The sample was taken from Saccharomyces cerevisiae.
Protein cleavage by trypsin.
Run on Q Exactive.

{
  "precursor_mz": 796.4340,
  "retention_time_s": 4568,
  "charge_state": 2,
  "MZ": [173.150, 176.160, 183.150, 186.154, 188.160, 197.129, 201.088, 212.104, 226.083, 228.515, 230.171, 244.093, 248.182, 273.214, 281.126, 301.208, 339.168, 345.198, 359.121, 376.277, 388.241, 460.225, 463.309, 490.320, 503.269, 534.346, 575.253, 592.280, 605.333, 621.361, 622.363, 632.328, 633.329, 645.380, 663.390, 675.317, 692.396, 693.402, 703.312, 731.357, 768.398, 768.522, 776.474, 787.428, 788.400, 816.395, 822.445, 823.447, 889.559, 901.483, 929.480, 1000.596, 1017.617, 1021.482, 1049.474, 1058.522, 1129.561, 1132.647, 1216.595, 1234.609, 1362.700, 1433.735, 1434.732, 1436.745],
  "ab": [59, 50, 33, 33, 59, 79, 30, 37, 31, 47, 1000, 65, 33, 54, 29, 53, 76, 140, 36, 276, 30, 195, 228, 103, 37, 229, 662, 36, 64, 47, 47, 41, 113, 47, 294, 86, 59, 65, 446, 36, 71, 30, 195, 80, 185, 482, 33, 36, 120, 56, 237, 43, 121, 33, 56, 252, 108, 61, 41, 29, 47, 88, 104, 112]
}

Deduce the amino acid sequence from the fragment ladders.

The uncharged mass of the precursor at m/z 796.4340 (2+) is 1590.853 Da.

In the y series, reading runs from the C-terminus and begins at water plus a proton (19.018):
y1 376.277: +357.259 = K(+229.16)
y2 463.309: +87.032 = S
y3 534.346: +71.037 = A
y4 663.390: +129.044 = E
y5 776.474: +113.084 = L/I
y6 889.559: +113.085 = L/I
y7 1017.617: +128.058 = Q
y8 1132.647: +115.030 = D
From the last y ion to the whole peptide (MH+): 459.21 = a mass that would fit D + D, after taking off the terminal +229.16

The b-ion series, read from the N-terminus, with a start of 1.007 (one proton):
b1 345.198: +344.191 = D with the terminal +229.16
b2 460.225: +115.027 = D
b3 575.253: +115.028 = D
b4 703.312: +128.059 = Q
b5 816.395: +113.083 = L/I
b6 929.480: +113.085 = L/I
b7 1058.522: +129.042 = E
b8 1129.561: +71.039 = A
b9 1216.595: +87.034 = S
Difference between MH+ less water and the last b ion: 357.26 = K(+229.16)

The peptide assignment is [+229.1629]-DDDQLIEASK[+229.1629], for which the calculated mass is 1590.851 Da. The mass differences alone cannot distinguish L from I.

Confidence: 99%
Assigned peaks: y1 (376.277), y2 (463.309), y3 (534.346), y4 (663.390), y5 (776.474), y6 (889.559), y7 (1017.617), y8 (1132.647), b1 (345.198), b2 (460.225), b3 (575.253), b4 (703.312), b5 (816.395), b6 (929.480), b7 (1058.522), b8 (1129.561), b9 (1216.595), y4-H2O (645.380), y7-NH3 (1000.596), a4 (675.317), a5 (788.400), a6 (901.483), prec-H2O(2+) (787.428), internal EA (201.088), internal DQ (244.093), internal DDQ (359.121), whole tag (230.171)